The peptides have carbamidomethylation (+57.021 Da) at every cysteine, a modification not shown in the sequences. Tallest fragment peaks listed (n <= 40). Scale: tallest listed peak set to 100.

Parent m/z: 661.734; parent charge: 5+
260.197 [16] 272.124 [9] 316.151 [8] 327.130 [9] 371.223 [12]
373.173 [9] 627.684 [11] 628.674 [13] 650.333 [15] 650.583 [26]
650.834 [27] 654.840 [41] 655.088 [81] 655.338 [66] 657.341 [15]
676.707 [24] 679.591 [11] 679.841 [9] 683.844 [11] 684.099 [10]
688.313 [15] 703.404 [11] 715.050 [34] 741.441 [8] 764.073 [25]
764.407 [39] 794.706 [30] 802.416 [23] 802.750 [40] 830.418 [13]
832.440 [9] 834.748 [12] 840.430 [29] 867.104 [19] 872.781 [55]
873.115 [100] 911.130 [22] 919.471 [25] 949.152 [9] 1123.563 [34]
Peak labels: y17+++ (627.684) | y18+++ (676.707) | y19+++ (715.050) | y20+++ (764.073) | y21+++ (802.416) | y22+++ (840.430) | y23+++ (872.781) | y24+++ (911.130) | b3 (272.124) | b4 (373.173) | b7 (688.313) | int. SLD (316.151) | int. DPN (327.130) | y20+++ isotope (764.407) | y21+++ isotope (802.750) | y23+++ isotope (873.115)
Sequence: VGDTSLDPNDFDFTVTGRGSPSRREQKPPK at M+1
Match probability: 85%
Not ruled out: anything else (confidence 15%)
Mods: none; Intensity explained: 46%; Protein: Methyl-CpG-binding protein 2 (MECP2, P51608); Residues: 145-174; Measured neutral mass: 3303.634 Da (M+1 peak); Order not fixed by the main ion series: V1-D3, S5-L6, T14-K30

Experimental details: The sample under study is from Homo sapiens. Sample details: strain: U2OS; treatment: untreated; time: 0 h; extract: His10-SUMO-2 conjugate purification (denaturing). Protease: trypsin. How were the ions fragmented? By HCD.